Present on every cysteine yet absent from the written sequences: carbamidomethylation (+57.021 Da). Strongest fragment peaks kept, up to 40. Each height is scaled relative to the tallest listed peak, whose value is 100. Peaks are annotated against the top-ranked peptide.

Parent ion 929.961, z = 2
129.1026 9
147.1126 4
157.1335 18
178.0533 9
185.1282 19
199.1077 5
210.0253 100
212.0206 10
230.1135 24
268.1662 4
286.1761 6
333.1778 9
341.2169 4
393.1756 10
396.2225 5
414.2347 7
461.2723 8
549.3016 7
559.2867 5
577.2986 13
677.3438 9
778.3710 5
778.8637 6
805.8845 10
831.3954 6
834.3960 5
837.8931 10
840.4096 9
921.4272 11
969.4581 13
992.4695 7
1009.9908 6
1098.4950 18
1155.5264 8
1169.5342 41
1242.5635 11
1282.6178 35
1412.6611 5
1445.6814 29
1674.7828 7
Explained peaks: y1-18 = 129.1026; y1 = 147.1126; a2 = 157.1335; b2 = 185.1282; int. TQ = 230.1135; b3-18 = 268.1662; b3 = 286.1761; y3 = 333.1778; int. TQY = 393.1756; b4-18 = 396.2225; b4 = 414.2347; y4 = 461.2723; a5 = 549.3016; b5-18 = 559.2867; b5 = 577.2986; y6 = 677.3438; y13-18^2 = 778.3710; y13-17^2 = 778.8637; y14^2 = 837.8931; y7 = 840.4096; y8 = 969.4581; y9 = 1098.4950; y10 = 1169.5342; y11 = 1282.6178; y12 = 1445.6814; y14 = 1674.7828
Interpretation: AITQYLAEEYSEKGEK, almost certain
Chemical formula: C82H127N19O30
Theoretical neutral mass: 1857.8996 Da
Explained intensity: 63%
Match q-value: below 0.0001
Neutral mass: 1857.907 Da
Residues the ladder does not order: A1-I2, S11-E12, G14-E15
Further peaks fit a co-eluting peptide: FTPTGLSYASGSEDGTIR (2+, m/z 929.94): y8 = 834.3960; y9 = 921.4272; y10 = 992.4695; y11 = 1155.5264; y12 = 1242.5635; y14 = 1412.6611

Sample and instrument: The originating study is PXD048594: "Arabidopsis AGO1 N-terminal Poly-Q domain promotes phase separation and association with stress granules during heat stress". Sample source (organism): Arabidopsis thaliana. Proteolysis was carried out with trypsin. Spectra were acquired on Q Exactive Plus.